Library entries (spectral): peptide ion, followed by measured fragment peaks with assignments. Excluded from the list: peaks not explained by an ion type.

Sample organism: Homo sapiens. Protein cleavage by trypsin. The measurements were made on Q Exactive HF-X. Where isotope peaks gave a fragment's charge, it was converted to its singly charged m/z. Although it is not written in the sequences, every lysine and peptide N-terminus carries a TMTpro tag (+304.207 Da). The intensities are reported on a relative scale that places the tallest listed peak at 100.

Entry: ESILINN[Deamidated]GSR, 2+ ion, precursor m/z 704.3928
112.087 4 immonium R-NH3
158.093 9 y1-NH3+
175.119 24 y1+
245.125 5 y2-NH3+
262.151 2 y2+
301.162 6 y3-H2O+
302.146 6 y3-NH3+
305.214 10 tag ion
314.208 2 int. SIL
319.173 100 y3+
406.263 2 a1+
416.189 7 y4-H2O+
417.173 5 y4-NH3+
434.200 18 y4+
434.258 8 b1+
521.290 8 b2+
531.216 5 y5-NH3+
548.243 3 y5+
606.381 5 a3+
616.363 3 b3-H2O+
634.374 13 b3+
661.327 2 y6+
747.461 14 b4+
774.411 3 y7+
860.546 3 b5+
974.525 7 y9+
1089.613 3 b7+
1407.776 17 precursor+
P(correct): 99%

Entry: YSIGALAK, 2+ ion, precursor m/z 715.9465
136.076 14 immonium Y
305.214 69 tag ion
329.181 7 int. SIGA
440.283 41 a1+
451.321 100 y1+
468.278 81 b1+
522.358 67 y2+
527.315 11 a2+
537.300 11 b2-H2O+
555.311 85 b2+
635.442 37 y3+
640.400 24 a3+
650.382 15 b3-H2O+
668.395 38 b3+
706.480 19 y4+
725.416 53 b4+
746.473 6 y5-NH3+
763.501 63 y5+
768.459 22 a5+
796.454 80 b5+
876.588 14 y6+
881.544 10 a6+
909.537 58 b6+
963.617 29 y7+
980.575 37 b7+
1430.888 89 precursor+
P(correct): 99%

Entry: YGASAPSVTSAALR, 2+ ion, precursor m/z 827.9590
158.093 6 y1-NH3+
175.119 34 y1+
271.177 4 y2-NH3+
305.214 16 tag ion
342.214 3 y3-NH3+
359.241 3 y3+
385.209 4 int. PSVT
430.278 4 y4+
440.284 13 a1+
468.279 21 b1+
517.310 4 y5+
525.300 8 b2+
568.343 4 a3+
596.338 10 b3+
618.358 4 y6+
655.373 3 a4+
683.370 14 b4+
726.413 3 a5+
736.398 5 b5-H2O+
754.409 26 b5+
884.486 5 y9-NH3+
901.511 28 y9+
920.482 4 b7-H2O+
938.492 7 b7+
972.548 10 y10+
1019.549 7 b8-H2O+
1059.580 15 y11+
1130.616 9 y12+
1187.640 35 y13+
1654.910 100 precursor+
P(correct): 99%